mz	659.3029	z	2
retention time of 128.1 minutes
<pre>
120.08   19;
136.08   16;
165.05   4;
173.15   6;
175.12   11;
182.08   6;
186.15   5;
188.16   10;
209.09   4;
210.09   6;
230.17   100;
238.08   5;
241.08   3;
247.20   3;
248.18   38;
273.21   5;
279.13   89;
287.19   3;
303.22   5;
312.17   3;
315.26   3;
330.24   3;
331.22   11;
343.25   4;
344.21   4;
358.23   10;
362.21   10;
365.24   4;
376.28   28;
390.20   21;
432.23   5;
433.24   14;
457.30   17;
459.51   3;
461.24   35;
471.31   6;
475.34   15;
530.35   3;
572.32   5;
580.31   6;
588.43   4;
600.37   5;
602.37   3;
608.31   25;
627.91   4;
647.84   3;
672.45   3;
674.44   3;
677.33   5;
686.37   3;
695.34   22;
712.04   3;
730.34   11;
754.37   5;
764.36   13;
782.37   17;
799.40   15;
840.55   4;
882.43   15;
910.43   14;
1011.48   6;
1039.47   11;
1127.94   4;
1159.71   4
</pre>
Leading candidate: (tmt)-C(cam)AFSSQEPY
Confidence: 0.99
Calculated mass: 1316.5910 Da
Error: +0.2 ppm
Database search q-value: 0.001
Source protein: Lactotransferrin (LTF, P02788)
Position in protein: 200-208
Taxon: Homo sapiens
Observed mass: 1316.591 Da
Specificity: one end was not made by the enzyme
Order taken from the database: none
Assigned peaks:
ion	m/z
whole tag	230.17
y(2)	279.13
b(2)	461.24
b(3)	608.31
b(4)	695.34
b(1)	390.20
Imm-F	120.08
b(5)	782.37
Imm-Y	136.08
a(6)	882.43
b(6)	910.43
a(2)	433.24
b(5)-H2O	764.36
b(7)	1039.47
a(1)	362.21
a(3)	580.31
y(1)	182.08
a(7)	1011.48
a(5)	754.37
b(4)-H2O	677.33

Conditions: Sample from Homo sapiens. Experimental condition: material: lung tissue; clinical group: never-smoker lung adenocarcinoma without EGFR or ALK alteration; extract: tryptic peptides, high-pH reversed-phase fraction, global proteome; fraction: 5. Digest: trypsin. These are HCD spectra acquired on Q Exactive.